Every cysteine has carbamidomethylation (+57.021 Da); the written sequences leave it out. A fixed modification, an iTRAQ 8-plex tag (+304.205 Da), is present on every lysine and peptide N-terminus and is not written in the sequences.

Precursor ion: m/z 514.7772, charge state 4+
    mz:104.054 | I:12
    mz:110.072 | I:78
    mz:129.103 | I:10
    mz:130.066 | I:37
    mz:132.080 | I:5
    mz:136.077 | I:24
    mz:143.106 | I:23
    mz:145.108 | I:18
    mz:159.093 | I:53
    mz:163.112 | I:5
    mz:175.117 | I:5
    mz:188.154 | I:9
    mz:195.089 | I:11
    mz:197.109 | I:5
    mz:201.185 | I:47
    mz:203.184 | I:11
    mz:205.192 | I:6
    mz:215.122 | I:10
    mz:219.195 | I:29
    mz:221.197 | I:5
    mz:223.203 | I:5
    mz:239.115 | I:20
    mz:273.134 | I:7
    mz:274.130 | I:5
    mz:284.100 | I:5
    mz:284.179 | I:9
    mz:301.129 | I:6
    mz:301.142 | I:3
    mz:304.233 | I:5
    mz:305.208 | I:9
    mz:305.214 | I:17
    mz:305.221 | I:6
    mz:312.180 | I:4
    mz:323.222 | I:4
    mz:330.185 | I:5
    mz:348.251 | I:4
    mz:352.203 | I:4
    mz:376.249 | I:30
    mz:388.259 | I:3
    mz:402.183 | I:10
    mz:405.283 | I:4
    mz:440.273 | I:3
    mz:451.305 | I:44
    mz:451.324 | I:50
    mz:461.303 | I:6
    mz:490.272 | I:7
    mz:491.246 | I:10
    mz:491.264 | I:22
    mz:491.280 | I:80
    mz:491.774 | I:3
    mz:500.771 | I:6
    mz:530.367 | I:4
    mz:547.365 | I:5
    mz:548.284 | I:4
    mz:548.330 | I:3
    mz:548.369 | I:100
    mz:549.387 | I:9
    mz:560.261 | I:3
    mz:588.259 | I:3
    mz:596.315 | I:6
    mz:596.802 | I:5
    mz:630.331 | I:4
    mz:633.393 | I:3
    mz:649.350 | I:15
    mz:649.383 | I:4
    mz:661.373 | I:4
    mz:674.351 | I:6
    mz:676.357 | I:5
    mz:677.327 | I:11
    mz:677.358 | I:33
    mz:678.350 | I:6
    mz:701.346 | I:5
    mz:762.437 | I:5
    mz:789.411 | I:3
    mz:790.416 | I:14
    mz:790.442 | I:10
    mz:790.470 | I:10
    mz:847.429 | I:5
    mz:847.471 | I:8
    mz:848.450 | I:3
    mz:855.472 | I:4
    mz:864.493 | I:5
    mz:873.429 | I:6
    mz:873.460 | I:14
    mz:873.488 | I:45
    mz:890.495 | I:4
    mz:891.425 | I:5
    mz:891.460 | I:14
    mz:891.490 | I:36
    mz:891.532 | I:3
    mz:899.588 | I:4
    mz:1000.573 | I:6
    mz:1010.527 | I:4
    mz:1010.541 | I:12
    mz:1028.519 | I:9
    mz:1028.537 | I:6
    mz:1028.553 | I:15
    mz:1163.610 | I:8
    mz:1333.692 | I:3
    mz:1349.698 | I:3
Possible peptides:
1) ADWLTHYWMPK, probability 99%
Modifications: only the fixed ones; Formula: C84[13C]14H142N22[15N]2O22S; Calculated monoisotopic mass: 2055.0862 Da; Precursor error: -3.1 ppm; Backbone bonds with an ion: 9 of 10; From protein: Asparagine synthetase [glutamine-hydrolyzing] (ASNS, A0ABI7WFS0); Measured neutral mass: 2055.080 Da; Order not fixed by the main ion series: W8-M9
Ions assigned: immonium M (104.054), immonium H (110.072), immonium Y (136.077), immonium W (159.093), int(TH) (239.115), int(HY-CO) (273.134), int(HY) (301.129), cleaved tag (305.214), a1 (348.251), b1 (376.249), y1 (451.324), b2 (491.280), y2 (548.369), int(THYW) (588.259), b7 2+ (596.315), a3 (649.350), b3 (677.358), b4 (790.442), y4-NH3 (848.450), b5-H2O (873.488), b5 (891.490), b6-H2O (1010.541), b6 (1028.553)

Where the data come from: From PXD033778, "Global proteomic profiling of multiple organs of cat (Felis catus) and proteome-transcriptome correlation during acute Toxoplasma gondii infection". Species sampled: Felis catus. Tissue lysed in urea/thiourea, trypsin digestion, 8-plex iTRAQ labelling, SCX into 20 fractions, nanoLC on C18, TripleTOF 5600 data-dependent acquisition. Sample details: time: 7 days post-infection. The digest was prepared with trypsin. Spectra from TripleTOF 5600.